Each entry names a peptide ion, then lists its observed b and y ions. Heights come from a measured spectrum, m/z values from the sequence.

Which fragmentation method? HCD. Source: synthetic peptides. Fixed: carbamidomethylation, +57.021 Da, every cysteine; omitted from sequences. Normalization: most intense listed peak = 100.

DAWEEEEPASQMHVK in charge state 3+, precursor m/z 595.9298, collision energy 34
147.113 70 y1
187.071 36 b2
246.181 24 y2
365.189 8 y6 2+
373.151 20 b3
383.240 31 y3
400.708 3 y7 2+
449.234 86 y8 2+
502.193 7 b4
513.755 2 y9 2+
514.281 27 y4
631.236 5 b5
642.339 12 y5
642.798 4 y11 2+
707.319 6 y12 2+
729.371 61 y6
760.278 4 b6
800.408 28 y7
897.461 100 y8
1026.504 10 y9
1155.546 4 y10
1284.589 4 y11

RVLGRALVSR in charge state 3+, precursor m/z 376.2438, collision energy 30
175.119 28 y1
256.177 11 b2
262.151 24 y2
291.695 48 b5 2+
327.214 6 b6 2+
361.219 56 y3
369.261 12 b3
383.756 12 b7 2+
426.282 13 b4
433.290 26 b8 2+
436.277 64 y8 2+
474.303 33 y4
476.806 26 b9 2+
485.811 100 y9 2+
545.341 50 y5

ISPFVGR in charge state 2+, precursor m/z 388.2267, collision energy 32
175.119 14 y1
201.123 15 b2
232.140 12 y2
288.169 63 y5 2+
331.209 59 y3
331.685 3 y6 2+
478.277 99 y4
575.330 100 y5
662.362 31 y6

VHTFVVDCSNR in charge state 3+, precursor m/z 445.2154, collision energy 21
175.119 5 y1
237.135 7 b2
268.616 14 y4 2+
289.162 8 y2
326.129 24 y5 2+
338.182 3 b3
342.197 3 b6 2+
375.664 9 y6 2+
376.194 37 y3
399.711 6 b7 2+
485.251 22 b4
536.225 47 y4
584.319 100 b5
651.252 96 y5
683.388 20 b6
750.320 11 y6
798.414 8 b7

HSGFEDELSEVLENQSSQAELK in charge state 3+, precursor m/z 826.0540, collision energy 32
147.113 30 y1
225.098 12 b2
260.197 36 y2
389.239 15 y3
401.654 6 b7 2+
429.188 7 b4
458.196 14 b8 2+
460.277 30 y4
501.712 10 b9 2+
558.231 16 b5
566.233 7 b10 2+
588.335 13 y5
615.767 7 b11 2+
672.309 4 b12 2+
673.258 22 b6
675.367 36 y6
762.399 71 y7
781.389 3 y14 2+
802.300 69 b7
857.881 5 b15 2+
890.458 22 y8
915.384 48 b8
1002.416 26 b9
1004.501 53 y9
1044.461 3 b19 2+
1126.532 2 y20 2+
1131.459 100 b10
1133.543 52 y10
1230.527 62 b11
1246.627 32 y11
1343.611 17 b12
1472.654 9 b13
1714.755 2 b15

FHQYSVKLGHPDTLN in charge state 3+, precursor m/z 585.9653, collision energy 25
133.061 100 y1
246.145 13 y2
285.135 90 b2
347.193 4 y3
413.193 18 b3
445.730 3 b7 2+
497.769 6 y9 2+
502.272 13 b8 2+
530.782 2 b9 2+
559.272 22 y5
576.257 7 b4
599.312 69 b10 2+
647.838 4 b11 2+
663.289 6 b5
672.351 13 y12 2+
705.352 28 b12 2+
736.381 38 y13 2+
753.353 6 y7
755.875 42 b13 2+
762.357 12 b6
804.910 11 y14 2+
812.418 83 b14 2+
866.437 9 y8
890.452 3 b7
994.532 2 y9
1197.616 3 b10